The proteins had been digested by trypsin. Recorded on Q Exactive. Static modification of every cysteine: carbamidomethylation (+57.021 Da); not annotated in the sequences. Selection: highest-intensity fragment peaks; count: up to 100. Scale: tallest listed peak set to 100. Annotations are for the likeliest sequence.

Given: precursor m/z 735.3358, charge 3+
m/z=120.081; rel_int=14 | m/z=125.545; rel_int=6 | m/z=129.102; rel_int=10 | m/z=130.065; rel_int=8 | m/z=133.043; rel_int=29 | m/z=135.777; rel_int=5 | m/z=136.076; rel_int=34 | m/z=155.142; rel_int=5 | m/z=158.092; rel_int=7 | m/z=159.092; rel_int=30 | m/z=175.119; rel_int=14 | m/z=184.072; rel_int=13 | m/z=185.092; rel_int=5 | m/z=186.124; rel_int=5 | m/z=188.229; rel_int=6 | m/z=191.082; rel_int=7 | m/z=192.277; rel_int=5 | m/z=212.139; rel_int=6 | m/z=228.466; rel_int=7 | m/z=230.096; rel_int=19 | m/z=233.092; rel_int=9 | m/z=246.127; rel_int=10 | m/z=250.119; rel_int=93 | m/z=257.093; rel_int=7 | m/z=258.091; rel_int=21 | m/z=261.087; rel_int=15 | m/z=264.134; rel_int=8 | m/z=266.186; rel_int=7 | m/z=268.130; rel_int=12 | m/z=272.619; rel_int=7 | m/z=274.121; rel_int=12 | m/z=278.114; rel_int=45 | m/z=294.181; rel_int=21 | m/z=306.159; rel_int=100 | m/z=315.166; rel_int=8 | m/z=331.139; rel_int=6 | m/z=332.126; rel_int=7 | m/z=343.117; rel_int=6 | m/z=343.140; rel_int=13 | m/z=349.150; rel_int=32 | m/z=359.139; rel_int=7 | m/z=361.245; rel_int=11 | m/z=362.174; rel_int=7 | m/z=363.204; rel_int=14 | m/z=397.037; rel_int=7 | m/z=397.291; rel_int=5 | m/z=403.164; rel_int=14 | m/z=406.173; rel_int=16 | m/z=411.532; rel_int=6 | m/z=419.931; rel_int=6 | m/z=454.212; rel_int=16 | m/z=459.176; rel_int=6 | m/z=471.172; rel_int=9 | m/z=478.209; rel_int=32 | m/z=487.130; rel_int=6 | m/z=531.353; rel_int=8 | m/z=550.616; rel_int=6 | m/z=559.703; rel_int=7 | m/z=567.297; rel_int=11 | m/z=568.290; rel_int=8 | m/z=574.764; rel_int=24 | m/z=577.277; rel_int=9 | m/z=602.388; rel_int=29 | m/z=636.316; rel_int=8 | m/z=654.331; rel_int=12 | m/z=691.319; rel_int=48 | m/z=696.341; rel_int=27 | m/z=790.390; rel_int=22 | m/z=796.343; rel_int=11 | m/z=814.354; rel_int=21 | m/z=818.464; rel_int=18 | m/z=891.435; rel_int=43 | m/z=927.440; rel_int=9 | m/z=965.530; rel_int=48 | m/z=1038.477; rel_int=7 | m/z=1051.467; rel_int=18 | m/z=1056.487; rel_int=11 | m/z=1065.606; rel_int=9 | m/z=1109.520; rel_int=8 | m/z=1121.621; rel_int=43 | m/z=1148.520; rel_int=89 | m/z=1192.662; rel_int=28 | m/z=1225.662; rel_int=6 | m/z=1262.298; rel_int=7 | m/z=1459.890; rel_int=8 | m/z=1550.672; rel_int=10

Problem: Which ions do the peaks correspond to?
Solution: 133.04: immonium C(cam), 158.09: y1-NH3, 159.09: immonium W, 175.12: y1, 246.13: a2, 274.12: b2, 294.18: int. PPV, 306.16: y2, 315.17: int. TVN, 343.14: b3-H2O, 359.14: int. PCT, 403.16: int. CLE, 454.21: int. PPVC, 478.21: y4, 567.30: int. PPVCL, 574.76: y10++, 577.28: y5, 636.32: b6-H2O, 654.33: b6, 691.32: y6, 696.34: int. PPVCLE, 790.39: y7, 796.34: b7-H2O, 814.35: b7, 891.44: y8, 927.44: b8, 1038.48: b9-H2O, 1051.47: y9, 1056.49: b9, 1148.52: y10, 1550.67: y13

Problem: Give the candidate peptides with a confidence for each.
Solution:
  WSSPPVCLEPCTVNVGDMR 0.99
Apparently also in the isolation window: NYAGVFTDAGLTLK [z=2] - 278.11: b2, 349.15: b3, 361.25: y3, 406.17: b4, 531.35: y5, 602.39: y6, 818.46: y8, 965.53: y9, 1109.52: b11, 1121.62: y11, 1192.66: y12